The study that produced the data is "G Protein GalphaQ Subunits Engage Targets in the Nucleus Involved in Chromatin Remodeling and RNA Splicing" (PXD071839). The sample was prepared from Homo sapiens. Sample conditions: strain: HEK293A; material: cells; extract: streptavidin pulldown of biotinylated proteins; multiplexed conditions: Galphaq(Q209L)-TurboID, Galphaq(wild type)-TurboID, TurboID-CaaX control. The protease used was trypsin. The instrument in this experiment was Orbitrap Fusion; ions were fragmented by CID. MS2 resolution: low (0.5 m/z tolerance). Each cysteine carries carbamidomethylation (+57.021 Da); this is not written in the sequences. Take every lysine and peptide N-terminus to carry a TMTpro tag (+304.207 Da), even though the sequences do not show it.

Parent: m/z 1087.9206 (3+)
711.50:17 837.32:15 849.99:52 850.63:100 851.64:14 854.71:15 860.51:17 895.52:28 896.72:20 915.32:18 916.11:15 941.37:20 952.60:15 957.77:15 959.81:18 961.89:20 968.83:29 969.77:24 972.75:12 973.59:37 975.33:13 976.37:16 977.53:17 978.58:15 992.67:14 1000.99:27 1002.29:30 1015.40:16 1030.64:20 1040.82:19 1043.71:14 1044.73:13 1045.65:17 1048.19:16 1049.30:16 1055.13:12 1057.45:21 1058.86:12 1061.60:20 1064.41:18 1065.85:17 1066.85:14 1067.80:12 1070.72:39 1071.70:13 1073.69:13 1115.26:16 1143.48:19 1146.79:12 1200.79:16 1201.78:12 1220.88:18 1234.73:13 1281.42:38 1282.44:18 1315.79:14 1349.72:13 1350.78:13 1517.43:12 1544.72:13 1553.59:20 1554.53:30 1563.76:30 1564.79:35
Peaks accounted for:
  849.99 y9²⁺
  1064.41 y13²⁺
  1143.48 y15²⁺ +TG
  1200.79 y16²⁺ +D
  977.53 b6
  1234.73 b9 +TGV
  1349.72 b10 +D
  1563.76 b12 +VD
  895.52 b14²⁺ +PE
  1350.78 b10 M+1
  1564.79 b12 M+1
ID: EVSIEDTGVDVDPEKLEMESK
Chance of being right: 90%
Chemical formula: C122[13C]21H236N26[15N]6O50S; Error: +7.5 ppm; Backbone bonds with an ion: 7 of 20; Observed mass: 3260.740 Da